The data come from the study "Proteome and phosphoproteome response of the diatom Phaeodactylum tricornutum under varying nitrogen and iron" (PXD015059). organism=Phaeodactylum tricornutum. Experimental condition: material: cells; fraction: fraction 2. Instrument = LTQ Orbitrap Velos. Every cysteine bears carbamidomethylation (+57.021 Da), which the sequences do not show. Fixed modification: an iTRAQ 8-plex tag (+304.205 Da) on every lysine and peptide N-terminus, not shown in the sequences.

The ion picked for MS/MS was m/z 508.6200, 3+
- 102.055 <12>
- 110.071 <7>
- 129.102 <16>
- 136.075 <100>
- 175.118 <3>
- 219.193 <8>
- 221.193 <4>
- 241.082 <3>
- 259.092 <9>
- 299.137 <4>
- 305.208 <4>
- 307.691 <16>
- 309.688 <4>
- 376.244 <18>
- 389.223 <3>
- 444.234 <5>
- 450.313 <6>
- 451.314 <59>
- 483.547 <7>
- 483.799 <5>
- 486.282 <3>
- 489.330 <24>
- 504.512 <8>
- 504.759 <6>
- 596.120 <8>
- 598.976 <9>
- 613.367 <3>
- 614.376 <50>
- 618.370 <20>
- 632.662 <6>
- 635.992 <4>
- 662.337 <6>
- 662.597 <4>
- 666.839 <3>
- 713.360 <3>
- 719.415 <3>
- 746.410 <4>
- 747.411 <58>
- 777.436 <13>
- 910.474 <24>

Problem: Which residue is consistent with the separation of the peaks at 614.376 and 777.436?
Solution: The observed gap, 163.060, agrees with the residue mass of tyrosine (Y), 163.063.

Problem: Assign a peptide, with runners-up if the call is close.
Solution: AIEEYYK (almost certain, 99%)

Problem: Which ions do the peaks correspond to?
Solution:
102.055: imm E
136.075: imm Y
241.082: internal EE-H2O
259.092: internal EE
305.208: tag ion
307.691: y2++
376.244: b1
389.223: y3++
451.314: y1
489.330: b2
614.376: y2
618.370: b3
719.415: a4
747.411: b4
777.436: y3
910.474: b5

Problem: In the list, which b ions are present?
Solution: b1, b2, b3, b4 and b5.

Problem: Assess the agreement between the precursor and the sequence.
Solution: The theoretical value, m/z 508.6237, yields a relative error of -7.3 ppm.

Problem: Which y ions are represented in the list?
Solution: y1, y2 and y3.